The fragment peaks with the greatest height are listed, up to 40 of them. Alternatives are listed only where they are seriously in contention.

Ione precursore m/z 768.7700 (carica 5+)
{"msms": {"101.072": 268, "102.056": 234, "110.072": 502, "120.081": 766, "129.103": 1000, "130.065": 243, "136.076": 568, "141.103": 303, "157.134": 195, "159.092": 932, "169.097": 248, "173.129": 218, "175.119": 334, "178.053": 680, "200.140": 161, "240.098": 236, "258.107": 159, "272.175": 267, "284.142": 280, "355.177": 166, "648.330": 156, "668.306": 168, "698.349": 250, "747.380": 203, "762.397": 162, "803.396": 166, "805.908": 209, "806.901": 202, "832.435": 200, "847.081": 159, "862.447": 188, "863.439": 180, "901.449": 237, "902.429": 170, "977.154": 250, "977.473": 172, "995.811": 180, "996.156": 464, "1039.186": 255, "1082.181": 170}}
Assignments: 175.119 [y1 +R] | 698.349 [y11^2] | 762.397 [y12^2 +K] | 805.908 [y13^2 +S] | 862.447 [y14^2 +I] | 847.081 [y20^3] | 901.449 [y21^3 +Y] | 995.811 [y24^3 +GPE] | 169.097 [b2 +AP] | 355.177 [b3 +W] | 832.435 [y6-H2O] | 141.103 [a2] | 101.072 [immonium Q] | 102.056 [immonium E] | 136.076 [immonium Y] | 159.092 [immonium W]
Candidate peptides:
  APWIEQ[Deamidated]EGPEYWDRETQISKTNTQTYRENLR 40%
  APWIEQEGPEYWDRETQ[Deamidated]ISKTNTQTYRENLR 35%
  APWIEQEGPEYWDRETQISKTNTQTYRENLR at M+1 15%
Neutral mass: 3838.814 Da

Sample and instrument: Source species: Homo sapiens. Fragmentation = HCD.